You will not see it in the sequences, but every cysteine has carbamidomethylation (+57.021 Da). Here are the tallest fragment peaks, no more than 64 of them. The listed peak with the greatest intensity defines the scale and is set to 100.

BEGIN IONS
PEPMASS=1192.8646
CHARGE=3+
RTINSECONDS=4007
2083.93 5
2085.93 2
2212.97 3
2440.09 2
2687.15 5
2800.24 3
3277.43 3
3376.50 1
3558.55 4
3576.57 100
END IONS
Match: EAVTDNFLCSGGIEPETDDVACKGESGGASYVNK (prob. 60%)
Precursor neutral mass: 3575.572 Da
Assigned peaks: parent+ 3576.57, y26+ 2687.15, y20+ 2083.93, y27+ 2800.24, y31+ 3277.43, y21+ 2212.97, y24+ 2440.09, y32+ 3376.50

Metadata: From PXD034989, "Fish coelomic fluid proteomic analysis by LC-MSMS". Proteins were proteolysed with trypsin. Tandem mass spectra were obtained on timsTOF Pro.